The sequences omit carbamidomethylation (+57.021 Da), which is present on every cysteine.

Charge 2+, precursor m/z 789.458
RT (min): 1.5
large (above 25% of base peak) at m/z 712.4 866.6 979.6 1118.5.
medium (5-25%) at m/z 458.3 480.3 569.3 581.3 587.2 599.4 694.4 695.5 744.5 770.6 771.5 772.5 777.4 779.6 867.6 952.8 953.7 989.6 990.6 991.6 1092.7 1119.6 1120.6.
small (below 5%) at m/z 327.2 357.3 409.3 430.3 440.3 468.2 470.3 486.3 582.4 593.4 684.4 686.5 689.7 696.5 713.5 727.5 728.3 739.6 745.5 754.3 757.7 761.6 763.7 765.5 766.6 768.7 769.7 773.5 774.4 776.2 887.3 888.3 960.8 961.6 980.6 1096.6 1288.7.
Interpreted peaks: 866.6 -> y8 | 979.6 -> y9 +L | 1092.7 -> y10 +L | 357.3 -> b3 +EIN | 486.3 -> b4 +E | 599.4 -> b5 +L | 712.4 -> b6 +L | 961.6 -> y9-H2O | 468.2 -> b4-H2O | 581.3 -> b5-H2O | 694.4 -> b6-H2O | 695.5 -> b6-NH3 | 458.3 -> a4 | 684.4 -> a6 | 696.5 -> b6-NH3 iso1 | 713.5 -> b6 iso1 | 867.6 -> y8 iso1 | 980.6 -> y9 iso1
Peptide: EINELLPPVALLEK
Confidence in the match: 0.90
Not ruled out: n/a
Mods: none; Calculated mass: 1576.9076 Da; Intensity explained: 48%; Cleavages seen: 4 of 13; Order not fixed by the main ion series: E1-N3, P7-K14

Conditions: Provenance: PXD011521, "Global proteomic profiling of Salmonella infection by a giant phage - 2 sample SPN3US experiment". For digestion, trypsin was used. Instrument | LTQ Orbitrap Velos. Expect fragment mass errors of up to 0.5 m/z.